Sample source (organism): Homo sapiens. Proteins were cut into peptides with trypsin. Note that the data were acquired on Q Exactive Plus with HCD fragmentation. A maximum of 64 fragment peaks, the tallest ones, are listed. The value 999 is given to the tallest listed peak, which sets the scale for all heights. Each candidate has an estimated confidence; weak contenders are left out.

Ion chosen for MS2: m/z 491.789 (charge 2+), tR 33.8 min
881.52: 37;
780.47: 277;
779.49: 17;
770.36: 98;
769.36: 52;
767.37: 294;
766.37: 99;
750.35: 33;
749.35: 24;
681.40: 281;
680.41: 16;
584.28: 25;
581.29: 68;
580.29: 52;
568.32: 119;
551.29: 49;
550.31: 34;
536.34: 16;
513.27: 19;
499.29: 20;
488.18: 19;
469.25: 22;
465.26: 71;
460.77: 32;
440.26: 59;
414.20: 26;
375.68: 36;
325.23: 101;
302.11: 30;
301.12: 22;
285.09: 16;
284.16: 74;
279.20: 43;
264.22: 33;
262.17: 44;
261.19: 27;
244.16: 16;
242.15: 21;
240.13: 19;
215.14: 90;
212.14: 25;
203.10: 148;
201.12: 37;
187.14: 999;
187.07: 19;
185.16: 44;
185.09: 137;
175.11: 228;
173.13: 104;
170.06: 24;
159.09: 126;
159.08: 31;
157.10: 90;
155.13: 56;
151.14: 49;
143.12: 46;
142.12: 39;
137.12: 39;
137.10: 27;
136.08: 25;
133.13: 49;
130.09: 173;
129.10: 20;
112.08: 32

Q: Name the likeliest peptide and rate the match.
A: TTVIQDGIK[Label:13C(6)15N(2)]
Assignment confidence: very high, 99%

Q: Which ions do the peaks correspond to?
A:
mz,ion
137.12,y1-H2O
155.13,y1
175.11,a2
185.09,b2-H2O
203.10,b2
284.16,b3-H2O
301.12,internal QDG
325.23,y3
414.20,internal IQDG
440.26,y4
550.31,y5-H2O
551.29,y5-NH3
568.32,y5
681.40,y6
780.47,y7
881.52,y8

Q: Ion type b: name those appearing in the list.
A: b2.

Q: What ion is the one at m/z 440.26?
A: That peak, m/z 440.26, is y4: the last 4 residues (DGIK), charge 1+.